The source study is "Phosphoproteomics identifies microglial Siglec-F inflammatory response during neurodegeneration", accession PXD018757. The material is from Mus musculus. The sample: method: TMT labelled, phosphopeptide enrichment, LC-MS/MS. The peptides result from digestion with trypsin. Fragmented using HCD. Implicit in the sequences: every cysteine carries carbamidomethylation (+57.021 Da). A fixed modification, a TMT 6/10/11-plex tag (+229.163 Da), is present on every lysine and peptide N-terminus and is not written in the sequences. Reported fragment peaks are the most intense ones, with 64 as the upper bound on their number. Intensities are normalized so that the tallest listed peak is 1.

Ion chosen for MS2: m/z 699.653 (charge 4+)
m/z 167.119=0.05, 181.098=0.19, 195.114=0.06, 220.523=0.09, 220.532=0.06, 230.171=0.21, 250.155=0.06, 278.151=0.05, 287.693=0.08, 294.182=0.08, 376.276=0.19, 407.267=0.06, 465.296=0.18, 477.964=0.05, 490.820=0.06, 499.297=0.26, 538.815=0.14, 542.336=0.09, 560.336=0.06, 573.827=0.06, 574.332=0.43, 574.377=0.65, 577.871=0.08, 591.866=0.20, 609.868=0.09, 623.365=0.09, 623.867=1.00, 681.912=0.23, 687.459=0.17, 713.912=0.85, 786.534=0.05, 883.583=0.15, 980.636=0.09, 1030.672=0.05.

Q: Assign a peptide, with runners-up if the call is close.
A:
1. LKNDM[Oxidation]AVPT[Phospho]PPPPPVLPTK (99%)

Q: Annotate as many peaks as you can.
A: y1 (376.276); y3 (574.377); y3^2+ (287.693); y4 (687.459); y5 (786.534); y6 (883.583); y7 (980.636); y7^2+ (490.820); b4^2+ (465.296); b5^2+ (538.815); b6^2+ (574.332); b7^2+ (623.867); b9-H3PO4^2+ (713.912); internal PP-CO (167.119); internal PP (195.114); internal PPV (294.182); internal PPVL (407.267); cleaved tag (230.171)

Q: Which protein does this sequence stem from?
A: Mediator of RNA polymerase II transcription subunit 15 (Med15, Q924H2), residues 596 to 614.

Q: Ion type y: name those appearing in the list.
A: y1, y3, y4, y5, y6 and y7.